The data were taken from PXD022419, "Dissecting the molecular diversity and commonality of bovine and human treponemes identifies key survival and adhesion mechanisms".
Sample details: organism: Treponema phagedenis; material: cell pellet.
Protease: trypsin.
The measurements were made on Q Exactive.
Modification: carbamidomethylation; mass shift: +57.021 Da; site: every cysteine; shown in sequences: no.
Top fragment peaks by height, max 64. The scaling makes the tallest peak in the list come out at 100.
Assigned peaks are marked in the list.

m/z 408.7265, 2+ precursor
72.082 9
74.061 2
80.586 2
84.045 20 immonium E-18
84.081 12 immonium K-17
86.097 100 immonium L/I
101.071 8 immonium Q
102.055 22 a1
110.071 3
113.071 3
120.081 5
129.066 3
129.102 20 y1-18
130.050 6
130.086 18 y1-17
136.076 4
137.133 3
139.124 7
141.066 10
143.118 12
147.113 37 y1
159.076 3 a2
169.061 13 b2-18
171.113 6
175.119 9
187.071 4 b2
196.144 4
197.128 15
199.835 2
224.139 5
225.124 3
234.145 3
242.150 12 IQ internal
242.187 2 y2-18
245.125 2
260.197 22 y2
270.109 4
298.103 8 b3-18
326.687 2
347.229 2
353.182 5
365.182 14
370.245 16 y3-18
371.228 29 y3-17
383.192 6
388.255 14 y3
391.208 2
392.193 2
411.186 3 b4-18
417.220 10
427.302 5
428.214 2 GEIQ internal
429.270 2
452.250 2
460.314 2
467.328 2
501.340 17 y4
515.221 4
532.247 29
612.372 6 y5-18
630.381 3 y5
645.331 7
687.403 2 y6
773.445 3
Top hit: EGEIQIK, probability 0.99
Elemental formula: C35H61N9O13
Bonds covered: 6 of 6
Precursor neutral mass: 815.438 Da
Order taken from the database: none